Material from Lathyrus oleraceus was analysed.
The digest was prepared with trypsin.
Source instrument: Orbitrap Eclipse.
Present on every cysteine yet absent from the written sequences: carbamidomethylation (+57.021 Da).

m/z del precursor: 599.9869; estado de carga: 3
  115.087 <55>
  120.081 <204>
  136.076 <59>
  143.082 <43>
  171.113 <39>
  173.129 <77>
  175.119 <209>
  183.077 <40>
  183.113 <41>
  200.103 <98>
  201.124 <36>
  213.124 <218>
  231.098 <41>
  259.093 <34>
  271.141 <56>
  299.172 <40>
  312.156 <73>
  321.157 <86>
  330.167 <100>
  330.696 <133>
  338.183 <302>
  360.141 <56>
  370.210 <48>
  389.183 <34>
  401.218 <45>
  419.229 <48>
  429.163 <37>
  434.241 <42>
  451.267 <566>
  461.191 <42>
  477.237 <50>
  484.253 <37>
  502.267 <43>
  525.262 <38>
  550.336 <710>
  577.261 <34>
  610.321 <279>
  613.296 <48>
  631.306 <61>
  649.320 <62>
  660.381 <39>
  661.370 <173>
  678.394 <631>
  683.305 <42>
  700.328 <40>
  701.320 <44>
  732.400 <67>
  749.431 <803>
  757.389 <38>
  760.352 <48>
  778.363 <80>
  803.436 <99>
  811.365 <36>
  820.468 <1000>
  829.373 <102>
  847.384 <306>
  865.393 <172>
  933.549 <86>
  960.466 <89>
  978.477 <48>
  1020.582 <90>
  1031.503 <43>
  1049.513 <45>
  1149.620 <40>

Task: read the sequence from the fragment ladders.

The precursor is at m/z 599.9869, its charge is 3+, and its neutral mass is 1796.939 Da.

We read the y series from the C-terminus, starting from water plus a proton (19.018):
y1 175.119: +156.101 = R
y2 338.183: +163.064 = Y
y3 451.267: +113.084 = L/I
y4 550.336: +99.069 = V
y5 678.394: +128.058 = Q
y6 749.431: +71.037 = A
y7 820.468: +71.037 = A
y8 933.549: +113.081 = L/I
y9 1020.582: +87.033 = S
y10 1149.620: +129.038 = E
Intact peptide (MH+) less the final y ion: 648.33 = a gap (residues unknown)

b ions in order from the N-terminus, measured from a proton (1.007):
b2 171.113: +170.106 = a gap that may be A + V, or G + L/I (this step gives no order)
b4 419.229: +248.116 = a gap that may be F + T (this step gives no order)
b6 649.320: +230.091 = a gap that may be E + T, or M + V (this step gives no order)
b7 778.363: +129.043 = E
b8 865.393: +87.030 = S
b9 978.477: +113.084 = L/I
b10 1049.513: +71.036 = A

What the steps support is (170.106 Da)(248.116 Da)(230.091 Da)ESLAAQVLYR; they leave the rest open. L stands for leucine or isoleucine, which have the same mass.

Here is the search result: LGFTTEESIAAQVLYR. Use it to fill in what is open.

170.106: LG, 170.106 by calculation
248.116: FT, 248.116 by calculation
230.091: TE, 230.090 by calculation
Calculated mass 1796.931 Da; observed 1796.939 Da.

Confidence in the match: 0.99
Explained peaks:
m/z 820.468: y7
m/z 749.431: y6
m/z 550.336: y4
m/z 678.394: y5
m/z 451.267: y3
m/z 847.384: b8-H2O
m/z 338.183: y2
m/z 175.119: y1
m/z 120.081: imm. F
m/z 661.370: y5-NH3
m/z 865.393: b8
m/z 330.167: ESI internal
m/z 803.436: y7-NH3
m/z 200.103: AQ internal
m/z 1020.582: y9
m/z 960.466: b9-H2O
m/z 321.157: y2-NH3
m/z 933.549: y8
m/z 778.363: b7
m/z 173.129: SI-CO internal
m/z 312.156: ESI-H2O internal
m/z 732.400: y6-NH3
m/z 649.320: b6
m/z 631.306: b6-H2O
m/z 136.076: imm. Y
m/z 360.141: TEE internal
m/z 271.141: AAQ internal
m/z 115.087: AA-CO internal
m/z 760.352: b7-H2O
m/z 419.229: b4
m/z 978.477: b9
m/z 370.210: AAQV internal
m/z 1049.513: b10
m/z 401.218: b4-H2O
m/z 502.267: b5-H2O
m/z 143.082: AA internal
m/z 1031.503: b10-H2O
m/z 434.241: y3-NH3
m/z 461.191: TTEE internal
m/z 183.113: SI-H2O internal
m/z 231.098: TE internal
m/z 1149.620: y10
m/z 299.172: AQV internal
m/z 171.113: b2
m/z 201.124: SI internal
m/z 259.093: EE internal